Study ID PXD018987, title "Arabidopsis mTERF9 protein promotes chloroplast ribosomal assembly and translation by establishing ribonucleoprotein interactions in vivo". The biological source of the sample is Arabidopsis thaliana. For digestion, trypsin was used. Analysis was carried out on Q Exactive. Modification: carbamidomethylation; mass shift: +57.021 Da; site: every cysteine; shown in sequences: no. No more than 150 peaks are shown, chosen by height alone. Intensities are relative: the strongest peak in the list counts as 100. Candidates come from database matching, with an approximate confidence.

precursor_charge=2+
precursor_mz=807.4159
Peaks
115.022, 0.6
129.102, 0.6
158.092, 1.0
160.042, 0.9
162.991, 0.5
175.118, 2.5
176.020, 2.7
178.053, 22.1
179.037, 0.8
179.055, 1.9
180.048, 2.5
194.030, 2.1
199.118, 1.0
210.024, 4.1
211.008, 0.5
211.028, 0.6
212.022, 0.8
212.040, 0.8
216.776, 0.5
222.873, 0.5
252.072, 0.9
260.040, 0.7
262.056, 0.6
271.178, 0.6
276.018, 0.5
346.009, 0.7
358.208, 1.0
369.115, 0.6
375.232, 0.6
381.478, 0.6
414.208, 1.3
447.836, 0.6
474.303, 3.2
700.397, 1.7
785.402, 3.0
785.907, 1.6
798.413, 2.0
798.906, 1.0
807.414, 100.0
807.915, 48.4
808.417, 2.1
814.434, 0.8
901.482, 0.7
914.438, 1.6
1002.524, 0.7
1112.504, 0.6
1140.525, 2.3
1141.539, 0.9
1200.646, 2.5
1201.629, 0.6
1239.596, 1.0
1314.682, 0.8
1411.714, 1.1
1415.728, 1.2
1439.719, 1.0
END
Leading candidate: (ac)-RTNPTTSNPEVSIR
Chance of being right: 0.99
PTMs: acetylation on the N-terminus; Chemical formula: C66H112N22O25; Monoisotopic mass: 1612.8169 Da; Error: +0.2 ppm; Share of listed intensity explained: 75%; Bonds covered: 10 of 13; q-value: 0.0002; From protein: ATP synthase subunit beta, chloroplastic (atpB, P19366); Position in protein: 2-15; Protein's organism: Arabidopsis thaliana; Neutral mass: 1612.817 Da
Peak identities: 158.092 -> y1-NH3; 175.118 -> y1; 199.118 -> b1; 271.178 -> y2-NH3; 358.208 -> y3-NH3; 375.232 -> y3; 414.208 -> b3; 474.303 -> y4; 700.397 -> y6; 798.413 -> parent-H2O(2+); 807.414 -> parent(2+); 807.915 -> parent(2+) iso1; 808.417 -> parent(2+) iso2; 814.434 -> y7; 901.482 -> y8; 914.438 -> b8; 1002.524 -> y9; 1140.525 -> b10; 1239.596 -> b11; 1314.682 -> y12; 1411.714 -> a13; 1415.728 -> y13; 1439.719 -> b13